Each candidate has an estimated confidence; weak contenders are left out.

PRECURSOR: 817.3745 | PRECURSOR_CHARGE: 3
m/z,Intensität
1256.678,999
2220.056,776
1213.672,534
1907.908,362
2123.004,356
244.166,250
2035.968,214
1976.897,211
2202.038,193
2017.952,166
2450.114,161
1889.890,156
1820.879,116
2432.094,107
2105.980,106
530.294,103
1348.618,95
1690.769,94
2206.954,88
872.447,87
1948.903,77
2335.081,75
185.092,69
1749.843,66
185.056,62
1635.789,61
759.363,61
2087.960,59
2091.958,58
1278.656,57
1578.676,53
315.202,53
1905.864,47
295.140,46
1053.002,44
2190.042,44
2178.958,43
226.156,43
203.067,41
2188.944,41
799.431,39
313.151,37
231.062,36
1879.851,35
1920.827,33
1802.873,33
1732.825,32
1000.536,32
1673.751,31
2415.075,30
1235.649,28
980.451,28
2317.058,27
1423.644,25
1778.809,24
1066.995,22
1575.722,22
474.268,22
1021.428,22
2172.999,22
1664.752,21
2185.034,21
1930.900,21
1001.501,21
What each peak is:
185.092: internal-PS
203.067: a(2)
226.156: y(2)-H2O
231.062: b(2)
244.166: y(2)
295.140: internal-PSQ-H2O
313.151: internal-PSQ
315.202: y(3)
530.294: y(5)
759.363: y(7)
872.447: y(8)
1000.536: y(9)
1053.002: y(20)-H2O 2+
1348.618: y(12)-H2O
1423.644: y(13)
1578.676: b(15)
1635.789: y(15)
1673.751: b(16)-H2O
1732.825: y(16)-NH3
1749.843: y(16)
1802.873: y(17)-H2O
1820.879: y(17)
1889.890: y(18)-H2O
1907.908: y(18)
1920.827: b(18)
2017.952: y(19)-H2O
2035.968: y(19)
2105.980: y(20)-NH3
2123.004: y(20)
2178.958: a(21)
2188.944: b(21)-H2O
2202.038: y(21)-H2O
2206.954: b(21)
2220.056: y(21)
2317.058: y(22)-H2O
2335.081: y(22)
2450.114: precursor
Peptide: DDPSQSANVLGEAQKLNDSQAPK with a calcium ion in place of two protons (+37.947 Da) (unlocalised), high, 90%
Neutral mass: 2449.102 Da

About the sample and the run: The sample was taken from Saccharomyces cerevisiae. Yeast glass-bead lysis in NP-40 buffer, GFP-Trap immunoprecipitation, on-bead trypsin digest, C18 StageTip cleanup; 30 cm C18 column, 90 min gradient, Q Exactive HF, data-dependent top15 HCD. Sample details: material: cell lysate; extract: GFP-Trap immunoprecipitate. Digestion enzyme: trypsin. Measurements were performed with Q Exactive HF as the instrument. The peak lists were processed by MaxQuant, which moves fragments of known charge to their 1+ m/z.